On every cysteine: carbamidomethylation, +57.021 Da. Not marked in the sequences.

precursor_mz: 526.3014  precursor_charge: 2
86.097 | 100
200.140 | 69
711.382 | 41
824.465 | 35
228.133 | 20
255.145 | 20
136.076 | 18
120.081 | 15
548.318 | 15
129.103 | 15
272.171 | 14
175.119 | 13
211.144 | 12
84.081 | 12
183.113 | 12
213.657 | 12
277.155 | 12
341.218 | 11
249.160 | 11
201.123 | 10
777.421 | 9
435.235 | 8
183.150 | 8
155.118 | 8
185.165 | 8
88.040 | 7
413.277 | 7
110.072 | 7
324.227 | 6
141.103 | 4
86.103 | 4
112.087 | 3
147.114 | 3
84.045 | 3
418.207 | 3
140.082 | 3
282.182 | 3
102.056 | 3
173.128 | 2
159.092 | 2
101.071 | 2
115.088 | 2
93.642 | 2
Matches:
- NLLYLYPR (confidence 0.99)
Molecular formula: C51H78N12O12 | Calculated mass: 1050.5862 Da | Error: +1.9 ppm | Precursor neutral mass: 1050.588 Da | Residues whose order the peaks leave open: N1-L2
What each peak is: 86.097 imm L/I; 112.087 imm R-NH3; 136.076 imm Y; 175.119 y1; 200.140 a2; 228.133 b2; 249.160 internal LY-CO; 255.145 y2-NH3; 272.171 y2; 277.155 internal LY; 341.218 b3; 418.207 y3-NH3; 435.235 y3; 548.318 y4; 711.382 y5; 824.465 y6

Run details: Source organism: Dreissena polymorpha. Digestion: trypsin. Acquisition instrument: Q Exactive HF.